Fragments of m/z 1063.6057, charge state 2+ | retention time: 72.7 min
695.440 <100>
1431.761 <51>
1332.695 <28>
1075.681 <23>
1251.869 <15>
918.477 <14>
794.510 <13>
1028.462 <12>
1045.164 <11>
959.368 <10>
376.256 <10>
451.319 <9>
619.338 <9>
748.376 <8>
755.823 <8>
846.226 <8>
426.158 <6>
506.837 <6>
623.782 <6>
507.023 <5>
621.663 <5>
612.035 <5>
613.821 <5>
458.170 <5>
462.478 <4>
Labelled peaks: 376.256 is b1, 451.319 is y1, 619.338 is b3, 695.440 is y3, 748.376 is b4, 794.510 is y4, 918.477 is b6, 1332.695 is b10, 1431.761 is b11
Peptide call: [+304.2071]-AQDEGLLSDVVPFK[+304.2071]
Confidence: firm, 99%
Modified residues: a TMTpro tag on the N-terminus and a TMTpro tag on K14
Calculated mass: 2125.1916 Da
Precursor error: +2.5 ppm
Cleavages seen: 7 of 13
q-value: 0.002
Protein match: Trifunctional enzyme subunit beta, mitochondrial (HADHB, P55084)
Residues: 255-268
Taxon: Homo sapiens
Order taken from the database: Q2-D3, G5-L6, L7-V10, P12-F13

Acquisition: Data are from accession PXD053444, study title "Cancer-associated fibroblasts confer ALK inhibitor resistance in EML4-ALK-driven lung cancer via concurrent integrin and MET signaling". The analysed material came from Homo sapiens. The study asks how cancer-associated fibroblasts make EML4-ALK-driven non-small cell lung cancer cells resistant to ALK kinase inhibitors. Cell-type-specific labelling with amino acid precursors (CTAP) was combined with TMTpro 16-plex expression proteomics to compare cancer cells in monoculture and in coculture with fibroblasts, treated with vehicle (DMSO) or an ALK inhibitor, with 4 replicates each. All runs here are high-pH fractions of one multiplexed pool. Sample details: run type: fraction series; extract: whole proteome (no phospho-enrichment); tmt channels: vehicle (DMSO) or ALK inhibitor (AL1), monoculture or coculture with fibroblasts, 4 replicates each; fraction: 13. The proteins underwent trypsin digestion. Instrument used: Q Exactive.